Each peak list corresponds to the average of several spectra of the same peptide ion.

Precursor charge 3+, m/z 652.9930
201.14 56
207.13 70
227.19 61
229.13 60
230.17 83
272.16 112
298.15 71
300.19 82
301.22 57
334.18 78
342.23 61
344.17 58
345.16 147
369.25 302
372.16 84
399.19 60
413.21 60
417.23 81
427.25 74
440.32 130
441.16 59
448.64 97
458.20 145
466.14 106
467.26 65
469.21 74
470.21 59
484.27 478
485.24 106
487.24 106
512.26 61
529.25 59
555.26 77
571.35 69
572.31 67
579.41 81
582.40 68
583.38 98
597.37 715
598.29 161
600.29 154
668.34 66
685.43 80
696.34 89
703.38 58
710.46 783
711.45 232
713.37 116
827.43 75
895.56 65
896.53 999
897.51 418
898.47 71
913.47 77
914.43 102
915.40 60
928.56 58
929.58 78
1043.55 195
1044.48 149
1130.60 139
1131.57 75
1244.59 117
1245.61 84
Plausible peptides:
  AANDDLLNSFWLL(+6)DSEK: very strong, 99%
Calculated mass: 1955.9572 Da
Intensity explained: 63%
From protein: Autonomous glycyl radical cofactor (grcA, P68066)
Protein positions: 10-26
Stretches of unproven order: A1-D4, L13-K17
Matched peaks:
201.14 56 none
207.13 70 none
227.19 61 none
229.13 60 a3
230.17 83 none
272.16 112 none
298.15 71 none
300.19 82 none
301.22 57 none
334.18 78 none
342.23 61 none
344.17 58 a4
345.16 147 y3-H2O
369.25 302 none
372.16 84 b4
399.19 60 none
413.21 60 none
417.23 81 none
427.25 74 none
440.32 130 none
441.16 59 none
448.64 97 b9-H2O++ or y7++
458.20 145 b9++
466.14 106 none
467.26 65 none
469.21 74 b5-H2O
470.21 59 none
484.27 478 none
485.24 106 none
487.24 106 b5
512.26 61 none
529.25 59 none
555.26 77 none
571.35 69 none
572.31 67 none
579.41 81 y5-H2O
582.40 68 none
583.38 98 none
597.37 715 y5
598.29 161 y5 iso1
600.29 154 b6
668.34 66 none
685.43 80 a7
696.34 89 b7-NH3
703.38 58 none
710.46 783 y6
711.45 232 y6 iso1
713.37 116 b7
827.43 75 b8
895.56 65 none
896.53 999 y7
897.51 418 y7 iso1
898.47 71 none
913.47 77 none
914.43 102 b9
915.40 60 b9 iso1
928.56 58 none
929.58 78 none
1043.55 195 y8
1044.48 149 y8 iso1
1130.60 139 y9
1131.57 75 y9 iso1
1244.59 117 y10
1245.61 84 y10 iso1

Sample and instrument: Species of origin: Escherichia coli. Fragmentation = HCD. Fragment m/z values are accurate only to about 0.5.